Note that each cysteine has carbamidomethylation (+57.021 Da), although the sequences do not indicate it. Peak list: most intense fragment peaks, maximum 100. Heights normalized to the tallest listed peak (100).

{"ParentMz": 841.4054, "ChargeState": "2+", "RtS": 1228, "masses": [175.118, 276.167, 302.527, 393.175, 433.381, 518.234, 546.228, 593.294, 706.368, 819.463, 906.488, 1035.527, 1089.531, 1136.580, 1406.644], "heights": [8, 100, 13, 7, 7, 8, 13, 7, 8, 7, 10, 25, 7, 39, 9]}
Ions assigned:
175.12  y1 +R
276.17  y2 +T
593.29  y5 +TTD
706.37  y6 +I
819.46  y7 +I
906.49  y8 +S
1035.53  y9 +E
1136.58  y10 +T
546.23  b5
1089.53  b10
1406.64  b13 +TTD
518.23  a5
Best match: YSTGHTESIITTDTR
ID confidence: almost certain, 99%
Calculated mass: 1680.7955 Da
Mass error: +0.4 ppm
Intensity explained: 90%
Bonds covered: 8 of 14
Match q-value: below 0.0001
Observed mass: 1680.796 Da

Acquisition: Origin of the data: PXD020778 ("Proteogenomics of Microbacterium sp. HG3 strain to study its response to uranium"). The specimen is from Microbacterium sp. Experimental condition: strain: HG3. The proteins had been digested by trypsin. The experiment used Q Exactive HF as its mass spectrometer.